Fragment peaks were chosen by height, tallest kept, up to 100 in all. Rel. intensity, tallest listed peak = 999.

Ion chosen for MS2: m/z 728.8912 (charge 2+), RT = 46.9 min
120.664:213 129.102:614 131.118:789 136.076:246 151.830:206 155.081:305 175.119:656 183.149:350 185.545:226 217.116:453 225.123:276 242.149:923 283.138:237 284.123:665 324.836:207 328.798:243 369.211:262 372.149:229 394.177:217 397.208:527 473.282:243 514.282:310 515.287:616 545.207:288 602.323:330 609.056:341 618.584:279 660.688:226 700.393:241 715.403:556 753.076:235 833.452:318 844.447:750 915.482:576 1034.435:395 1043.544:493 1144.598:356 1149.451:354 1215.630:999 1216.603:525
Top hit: LQATQAELEQAVR
Est. probability: 0.99
Modifications: none; Elemental formula: C61H105N19O22; Monoisotopic mass: 1455.7682 Da; Error: -0.2 ppm; Explained intensity: 41%; Precursor neutral mass: 1455.768 Da; Order taken from the database: L1-Q2, Q10-V12
Peaks accounted for:
m/z 175.119: y1
m/z 473.282: y4
m/z 602.323: y5
m/z 715.403: y6
m/z 844.447: y7
m/z 915.482: y8
m/z 1043.544: y9
m/z 1144.598: y10
m/z 1215.630: y11
m/z 242.149: b2
m/z 225.123: b2-NH3
m/z 397.208: b4-NH3

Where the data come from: The sample was digested using trypsin. MS instrument: Q Exactive | fragmentation: HCD.